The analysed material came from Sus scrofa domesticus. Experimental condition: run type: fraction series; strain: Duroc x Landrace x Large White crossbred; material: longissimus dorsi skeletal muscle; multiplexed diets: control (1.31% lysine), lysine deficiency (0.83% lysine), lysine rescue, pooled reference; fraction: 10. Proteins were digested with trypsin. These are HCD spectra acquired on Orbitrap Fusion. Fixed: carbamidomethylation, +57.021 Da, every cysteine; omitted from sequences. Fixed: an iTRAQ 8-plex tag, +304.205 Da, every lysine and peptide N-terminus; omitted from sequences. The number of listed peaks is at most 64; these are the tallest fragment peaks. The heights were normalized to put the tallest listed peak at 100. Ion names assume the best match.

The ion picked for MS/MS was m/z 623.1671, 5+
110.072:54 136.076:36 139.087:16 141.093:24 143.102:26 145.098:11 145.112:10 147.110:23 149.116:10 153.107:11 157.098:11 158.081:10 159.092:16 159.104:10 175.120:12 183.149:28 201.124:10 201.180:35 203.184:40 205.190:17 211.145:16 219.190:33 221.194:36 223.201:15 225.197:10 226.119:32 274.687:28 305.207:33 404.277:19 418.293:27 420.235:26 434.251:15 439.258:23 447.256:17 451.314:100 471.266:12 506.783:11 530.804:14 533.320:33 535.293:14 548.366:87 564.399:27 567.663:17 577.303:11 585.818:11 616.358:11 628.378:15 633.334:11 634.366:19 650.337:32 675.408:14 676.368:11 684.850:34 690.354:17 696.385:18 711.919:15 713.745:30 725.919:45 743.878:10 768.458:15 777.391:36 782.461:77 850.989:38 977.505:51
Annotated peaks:
imm(H) 110.072
y2²⁺ 274.687
b1 418.293
y1 451.314
b7²⁺ 530.804
y2 548.366
b13³⁺ 567.663
b17³⁺ 713.745
b11²⁺ 725.919
b12²⁺ 782.461
b13²⁺ 850.989
Peptide call: LQEAASRPPPVIHPILDLSPQPK, 0.65; LQEAASRPPPVIHPLLDLSPQPK, 0.25
Measured neutral mass: 3110.799 Da